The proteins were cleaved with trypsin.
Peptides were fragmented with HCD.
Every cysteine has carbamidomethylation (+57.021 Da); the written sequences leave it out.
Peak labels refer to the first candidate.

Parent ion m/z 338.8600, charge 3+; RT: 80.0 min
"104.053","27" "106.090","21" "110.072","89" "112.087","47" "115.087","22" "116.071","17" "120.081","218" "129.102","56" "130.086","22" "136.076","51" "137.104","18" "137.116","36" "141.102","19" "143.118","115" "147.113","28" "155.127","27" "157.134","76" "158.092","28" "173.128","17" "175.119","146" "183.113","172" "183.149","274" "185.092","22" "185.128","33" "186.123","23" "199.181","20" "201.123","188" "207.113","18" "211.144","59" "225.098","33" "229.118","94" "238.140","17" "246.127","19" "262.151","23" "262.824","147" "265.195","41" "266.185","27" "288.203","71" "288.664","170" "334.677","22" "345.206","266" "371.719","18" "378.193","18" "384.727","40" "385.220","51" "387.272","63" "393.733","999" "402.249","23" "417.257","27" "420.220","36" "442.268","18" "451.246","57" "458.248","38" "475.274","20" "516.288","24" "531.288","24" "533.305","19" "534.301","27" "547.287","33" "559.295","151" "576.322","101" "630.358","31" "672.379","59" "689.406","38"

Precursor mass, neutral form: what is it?
1013.558 Da, where the mass equals 3 times (m/z − 1.00728).

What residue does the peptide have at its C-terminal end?
R (arginine).

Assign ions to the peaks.
175.119 [y1 +R] | 262.151 [y2 +S] | 475.274 [y4 +GR] | 238.140 [y4(2+)] | 576.322 [y5 +T] | 288.664 [y5(2+)] | 689.406 [y6 +I] | 345.206 [y6(2+)] | 393.733 [y7(2+) +P] | 262.824 [y7(3+)] | 451.246 [y8(2+) +D] | 229.118 [b2 +LD] | 158.092 [y1-NH3] | 458.248 [y4-NH3] | 559.295 [y5-NH3] | 672.379 [y6-NH3] | 384.727 [y7-H2O(2+)] | 385.220 [y7-NH3(2+)] | 201.123 [a2] | 183.149 [int PI-CO] | 211.144 [int PI] | 112.087 [immonium R-NH3]

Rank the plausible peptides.
LDPITGRSR
Conf.: 0.99
Competing matches: none close